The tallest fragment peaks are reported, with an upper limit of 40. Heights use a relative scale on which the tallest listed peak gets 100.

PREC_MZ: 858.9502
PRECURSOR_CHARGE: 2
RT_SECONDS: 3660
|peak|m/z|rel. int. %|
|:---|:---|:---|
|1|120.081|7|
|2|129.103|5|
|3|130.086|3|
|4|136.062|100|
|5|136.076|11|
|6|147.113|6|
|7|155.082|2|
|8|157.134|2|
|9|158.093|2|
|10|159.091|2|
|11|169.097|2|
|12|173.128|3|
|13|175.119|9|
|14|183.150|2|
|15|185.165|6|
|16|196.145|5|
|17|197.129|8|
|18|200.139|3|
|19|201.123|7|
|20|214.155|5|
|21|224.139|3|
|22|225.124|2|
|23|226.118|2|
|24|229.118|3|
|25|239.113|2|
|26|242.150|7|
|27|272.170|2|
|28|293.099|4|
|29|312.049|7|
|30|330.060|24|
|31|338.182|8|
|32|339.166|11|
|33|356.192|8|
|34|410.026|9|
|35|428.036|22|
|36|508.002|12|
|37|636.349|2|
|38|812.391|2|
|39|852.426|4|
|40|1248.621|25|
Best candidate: QINLPAEVSEAIYNR (confidence 90%)
Mods: none; Chemical formula: C75H121N21O25; Monoisotopic mass: 1715.8842 Da; Cleavages seen: 6 of 14; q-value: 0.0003; Observed mass: 1715.886 Da; Residues whose order the peaks leave open: Q1-I2, P5-V8, S9-E10, A11-N14
Interpreted peaks:
Imm-Y: 136.076
y1-NH3: 158.093
y1: 175.119
a2: 214.155
b2-H2O: 224.139
b2-NH3: 225.124
b2: 242.150
b3-H2O: 338.182
b3-NH3: 339.166
b3: 356.192
y5: 636.349
y7: 852.426
y11: 1248.621

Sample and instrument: Phosphopeptide enrichment by HAMMOC; proteomics LC-MS/MS processed with MaxQuant. Peptides were generated by digestion with trypsin.